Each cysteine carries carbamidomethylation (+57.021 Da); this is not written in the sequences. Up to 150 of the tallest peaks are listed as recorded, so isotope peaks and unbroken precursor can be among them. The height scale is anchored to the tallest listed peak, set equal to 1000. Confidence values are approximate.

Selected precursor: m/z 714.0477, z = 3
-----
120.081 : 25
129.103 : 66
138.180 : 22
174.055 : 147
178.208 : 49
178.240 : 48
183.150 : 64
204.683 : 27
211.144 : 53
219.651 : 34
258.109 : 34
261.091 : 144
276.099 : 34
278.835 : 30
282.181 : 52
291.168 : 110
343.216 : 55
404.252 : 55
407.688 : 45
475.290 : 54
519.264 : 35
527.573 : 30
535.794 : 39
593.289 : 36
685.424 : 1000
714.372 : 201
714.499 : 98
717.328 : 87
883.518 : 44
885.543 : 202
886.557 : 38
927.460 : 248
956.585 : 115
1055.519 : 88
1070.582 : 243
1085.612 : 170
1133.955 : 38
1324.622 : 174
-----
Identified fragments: 291.168 y3; 404.252 y4; 475.290 y5; 685.424 y7; 343.216 y7^2; 885.543 y9; 956.585 y10; 1085.612 y11; 276.099 b2; 717.328 b6; 407.688 b7^2; 927.460 b8; 1055.519 b9; 129.103 y1-H2O; 519.264 b9-H2O^2; 1324.622 b12-H2O; 183.150 int. PI-CO; 211.144 int. PI; 258.109 int. QE; 282.181 int. PIA
Likeliest peptide: GW(diox)EKPSPIQEASIPIALSGK
Probability: 85%
Lower-ranked matches: another sequence or form 15%
PTMs: dioxidation on W2
Formula: C96H154N24O31
Theoretical neutral mass: 2139.1212 Da
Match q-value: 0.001
Observed mass: 2139.121 Da
Order not fixed by the main ion series: G1-W2, E3-S6, S12-I13, P14-I15, S18-K20

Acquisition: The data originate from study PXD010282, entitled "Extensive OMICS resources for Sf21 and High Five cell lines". The study covers Spodoptera frugiperda and Trichoplusia ni. Enzymatic digestion was performed using trypsin. Fragments with a clear isotope pattern were recalculated as singly charged ions.